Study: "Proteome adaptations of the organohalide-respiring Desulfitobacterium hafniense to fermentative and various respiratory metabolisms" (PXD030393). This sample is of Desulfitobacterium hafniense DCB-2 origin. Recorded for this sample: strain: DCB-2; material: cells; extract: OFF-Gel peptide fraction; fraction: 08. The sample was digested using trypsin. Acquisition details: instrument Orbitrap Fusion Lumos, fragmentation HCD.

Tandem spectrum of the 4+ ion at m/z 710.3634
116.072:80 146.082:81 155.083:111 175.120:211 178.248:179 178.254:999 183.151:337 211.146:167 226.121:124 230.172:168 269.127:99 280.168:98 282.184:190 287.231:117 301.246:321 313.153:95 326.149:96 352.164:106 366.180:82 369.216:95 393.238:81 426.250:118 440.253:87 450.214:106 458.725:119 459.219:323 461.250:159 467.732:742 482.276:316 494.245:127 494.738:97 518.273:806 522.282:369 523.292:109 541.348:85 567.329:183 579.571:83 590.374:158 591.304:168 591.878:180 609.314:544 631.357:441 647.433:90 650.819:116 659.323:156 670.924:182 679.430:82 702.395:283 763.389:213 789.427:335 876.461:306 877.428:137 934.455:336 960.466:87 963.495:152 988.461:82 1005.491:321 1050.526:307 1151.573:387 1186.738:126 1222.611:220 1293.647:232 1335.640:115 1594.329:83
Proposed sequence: (tmt)-YESPGNGAATASPIAATSSSSALGANTR, 50% / (tmt)-YESPGNGAATASPIAATSSSSAIGANTR, 50%
Annotated peaks for the leading candidate:
y1	175.120
y4	461.250
y5	518.273
y6	631.357
y7	702.395
y8	789.427
y9	876.461
y10	963.495
y11	1050.526
y12	1151.573
y13	1222.611
y14	1293.647
b1	393.238
b2	522.282
b3	609.314
b5	763.389
b6	877.428
b7	934.455
b8	1005.491
b12	1335.640
b3-H2O	591.304
b8-NH3	988.461
internal PG	155.083
internal PI-CO	183.151
internal PI	211.146
internal PGN	269.127
internal PIA	282.184
internal PGNG	326.149
internal ASPI	369.216
tag ion	230.172